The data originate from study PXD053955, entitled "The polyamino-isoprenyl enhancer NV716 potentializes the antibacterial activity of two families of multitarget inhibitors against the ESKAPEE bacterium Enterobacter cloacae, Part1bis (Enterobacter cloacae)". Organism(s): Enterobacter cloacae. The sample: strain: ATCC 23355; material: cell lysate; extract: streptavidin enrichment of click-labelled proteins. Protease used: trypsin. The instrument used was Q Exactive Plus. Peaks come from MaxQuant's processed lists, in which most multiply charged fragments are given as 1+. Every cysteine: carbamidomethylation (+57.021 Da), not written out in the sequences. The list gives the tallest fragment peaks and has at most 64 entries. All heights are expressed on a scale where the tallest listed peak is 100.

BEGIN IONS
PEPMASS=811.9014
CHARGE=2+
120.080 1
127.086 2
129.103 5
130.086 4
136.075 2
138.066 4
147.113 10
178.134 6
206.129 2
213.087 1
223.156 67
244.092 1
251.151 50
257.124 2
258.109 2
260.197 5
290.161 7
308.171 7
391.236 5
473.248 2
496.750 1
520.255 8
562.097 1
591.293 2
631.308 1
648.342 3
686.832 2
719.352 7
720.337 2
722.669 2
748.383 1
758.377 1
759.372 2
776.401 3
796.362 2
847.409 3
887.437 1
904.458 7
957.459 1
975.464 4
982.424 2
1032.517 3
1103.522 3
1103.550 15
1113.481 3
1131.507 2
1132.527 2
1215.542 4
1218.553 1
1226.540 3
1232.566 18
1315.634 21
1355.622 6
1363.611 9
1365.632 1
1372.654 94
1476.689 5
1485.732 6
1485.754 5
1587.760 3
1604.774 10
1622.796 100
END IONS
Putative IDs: {"HIGPDAQQQQEMLK": "confident"}
Mods: none
Formula: C68H111N21O23S
Calculated mass: 1621.7882 Da
Precursor error: +0.0 ppm
Bond coverage: 12 of 13
Protein match: Glycine dehydrogenase (decarboxylating) (gcvP, A0A2T4XXP2)
Protein positions: 18-31
Species: Enterobacter cloacae
Measured neutral mass: 1621.788 Da
Matched peaks: y1-H2O+ = 129.103, y1-NH3+ = 130.086, y1+ = 147.113, int. PD = 213.087, a2+ = 223.156, b2+ = 251.151, int. QQ = 257.124, int. QE = 258.109, y2+ = 260.197, b3-H2O+ = 290.161, b3+ = 308.171, y3+ = 391.236, b5+ = 520.255, b6+ = 591.293, y5-NH3+ = 631.308, y5+ = 648.342, y12++ = 686.832, b7+ = 719.352, y6-H2O+ = 758.377, y6-NH3+ = 759.372, y6+ = 776.401, b8+ = 847.409, y7-NH3+ = 887.437, y7+ = 904.458, b9-H2O+ = 957.459, b9+ = 975.464, y8+ = 1032.517, b10+ = 1103.522, y9+ = 1103.550, b11-NH3+ = 1215.542, b11+ = 1232.566, y11+ = 1315.634, y12-NH3+ = 1355.622, b12+ = 1363.611, y12+ = 1372.654, b13+ = 1476.689, y13+ = 1485.732, precursor+ = 1622.796